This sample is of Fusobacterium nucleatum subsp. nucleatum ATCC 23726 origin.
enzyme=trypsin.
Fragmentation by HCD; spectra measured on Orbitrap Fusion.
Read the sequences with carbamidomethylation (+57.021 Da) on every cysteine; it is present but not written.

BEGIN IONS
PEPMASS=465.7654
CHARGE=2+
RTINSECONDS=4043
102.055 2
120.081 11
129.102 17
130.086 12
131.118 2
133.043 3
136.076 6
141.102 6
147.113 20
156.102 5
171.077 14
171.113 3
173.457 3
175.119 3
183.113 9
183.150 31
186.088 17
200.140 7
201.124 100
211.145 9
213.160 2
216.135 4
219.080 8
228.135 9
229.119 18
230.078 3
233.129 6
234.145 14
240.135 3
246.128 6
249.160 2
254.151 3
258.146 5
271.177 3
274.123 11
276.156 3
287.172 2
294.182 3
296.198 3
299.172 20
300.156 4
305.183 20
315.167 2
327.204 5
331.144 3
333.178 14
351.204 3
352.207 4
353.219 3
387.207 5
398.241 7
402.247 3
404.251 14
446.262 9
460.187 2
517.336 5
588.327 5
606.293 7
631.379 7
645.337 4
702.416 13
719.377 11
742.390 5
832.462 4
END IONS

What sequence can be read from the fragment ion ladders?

Neutral mass 929.516 Da (precursor m/z 465.7654, 2+).

The y ladder begins at 19.018 (water plus a proton) and is read from the C-terminus:
y1 147.113: +128.095 = K
y2 234.145: +87.032 = S
y3 305.183: +71.038 = A
y4 404.251: +99.068 = V
y5 517.336: +113.085 = L/I
y6 631.379: +114.043 = N
y7 702.416: +71.037 = A
What remains between the final y ion and the whole peptide (MH+)? 228.11 = a gap, perhaps D + L/I, or E + V, or M + P

The b ladder begins at 1.007 (a proton) and is read from the N-terminus:
b2 229.119: +228.112 = a gap, perhaps D + L/I, or E + V, or M + P
b3 300.156: +71.037 = A

These steps get as far as [228.112]ANLVASK, leaving the gaps open. L stands for leucine or isoleucine, which have the same mass.

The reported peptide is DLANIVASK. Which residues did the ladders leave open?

228.112 Da is DL, whose residues add up to 228.111.
Peptide mass: 929.518 Da (calculated).

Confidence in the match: firm, 99%
What each peak is:
129.102 y1-H2O
130.086 y1-NH3
147.113 y1
171.113 internal-VA
186.088 internal-AN
200.140 internal-NI-CO
201.124 a2
213.160 internal-IV
216.135 y2-H2O
228.135 internal-NI
229.119 b2
234.145 y2
240.135 internal-VAS-H2O
258.146 internal-VAS
287.172 y3-H2O
299.172 internal-LAN
300.156 b3
305.183 y3
327.204 internal-NIV
398.241 internal-ANIV
404.251 y4
517.336 y5
631.379 y6
702.416 y7